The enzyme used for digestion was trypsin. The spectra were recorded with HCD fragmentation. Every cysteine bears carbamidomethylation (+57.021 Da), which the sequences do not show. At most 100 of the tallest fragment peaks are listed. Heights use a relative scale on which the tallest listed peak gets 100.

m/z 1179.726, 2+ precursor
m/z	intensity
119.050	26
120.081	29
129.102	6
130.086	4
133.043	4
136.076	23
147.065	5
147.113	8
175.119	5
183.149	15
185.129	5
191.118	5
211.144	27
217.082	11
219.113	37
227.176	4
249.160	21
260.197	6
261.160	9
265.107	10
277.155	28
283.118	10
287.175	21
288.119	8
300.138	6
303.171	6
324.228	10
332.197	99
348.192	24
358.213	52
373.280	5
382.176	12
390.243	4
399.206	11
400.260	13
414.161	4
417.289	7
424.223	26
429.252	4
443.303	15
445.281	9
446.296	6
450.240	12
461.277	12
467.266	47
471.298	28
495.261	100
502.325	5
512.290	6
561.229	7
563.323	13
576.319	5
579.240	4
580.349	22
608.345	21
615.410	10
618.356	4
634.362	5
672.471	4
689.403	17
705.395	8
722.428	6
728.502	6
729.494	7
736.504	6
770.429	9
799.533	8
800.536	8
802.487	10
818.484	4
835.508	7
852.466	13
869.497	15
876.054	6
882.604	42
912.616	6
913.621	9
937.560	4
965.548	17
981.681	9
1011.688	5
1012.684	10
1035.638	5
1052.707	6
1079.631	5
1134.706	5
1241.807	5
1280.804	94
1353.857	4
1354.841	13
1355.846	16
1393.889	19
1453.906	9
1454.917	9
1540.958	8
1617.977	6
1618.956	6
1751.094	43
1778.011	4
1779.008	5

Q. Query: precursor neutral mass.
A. In daltons, 2357.437, from (m/z − 1.00728) × 2.

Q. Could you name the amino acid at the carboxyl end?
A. K = lysine.

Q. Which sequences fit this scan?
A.
- FAIYIPLFLPMAVPILLSLVK (confidence 99%)

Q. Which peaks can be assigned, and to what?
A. 495.26 b4, 332.20 b3, 1280.80 y12, 358.21 internal PLF, 467.27 a4, 1751.09 y16, 882.60 y8, 219.11 b2, 120.08 imm(F), 277.16 internal IY, 471.30 internal IPLF, 211.14 internal IP, 348.19 internal AIY, 136.08 imm(Y), 580.35 a5, 249.16 internal IY-CO, 608.35 b5, 1393.89 y13, 965.55 b8, 183.15 internal IP-CO, 461.28 internal AIYI, 399.21 internal PMAV, 324.23 internal IPL, 261.16 internal LF, 981.68 y9, 147.11 y1, 705.40 b6, 1540.96 y14, 876.05 y16(2+), 1052.71 y10, 129.10 y1-H2O, 300.14 internal PMA, 446.30 y4, 185.13 internal AI, 191.12 a2, 818.48 b7, 130.09 y1-NH3, 227.18 internal IL, 672.47 y6, 390.24 internal IYI, 937.56 a8